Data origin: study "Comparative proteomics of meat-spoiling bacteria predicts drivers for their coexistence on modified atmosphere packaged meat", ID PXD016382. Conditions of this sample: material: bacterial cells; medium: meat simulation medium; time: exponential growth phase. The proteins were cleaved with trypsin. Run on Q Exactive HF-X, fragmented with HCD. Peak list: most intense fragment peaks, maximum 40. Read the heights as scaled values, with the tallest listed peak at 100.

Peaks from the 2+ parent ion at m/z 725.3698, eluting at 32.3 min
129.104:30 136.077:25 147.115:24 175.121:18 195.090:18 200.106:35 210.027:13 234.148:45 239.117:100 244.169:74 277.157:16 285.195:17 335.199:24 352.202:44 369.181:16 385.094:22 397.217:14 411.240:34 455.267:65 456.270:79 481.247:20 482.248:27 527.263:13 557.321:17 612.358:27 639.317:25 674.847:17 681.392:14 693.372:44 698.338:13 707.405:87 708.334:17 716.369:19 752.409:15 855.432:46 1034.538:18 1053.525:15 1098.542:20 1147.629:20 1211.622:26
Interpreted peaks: 147.115 y(1); 234.148 y(2); 397.217 y(3); 639.317 y(6); 752.409 y(7); 1098.542 y(10); 1211.622 y(11); 674.847 y(12) 2+; 239.117 b(2); 352.202 b(3); 698.338 b(6); 1053.525 b(10); 527.263 b(10) 2+; 129.104 y(1)-H2O; 1034.538 y(10)-CH4SO; 1147.629 y(11)-CH4SO; 693.372 precursor-CH4SO 2+; 716.369 precursor-H2O 2+; 136.077 immonium Y
ID: THLM(+15.99)QAIGNAYSK
Posterior probability: 99%
Elemental formula: C62H100N18O20S; Matched intensity: 43%; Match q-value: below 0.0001; Observed mass: 1448.725 Da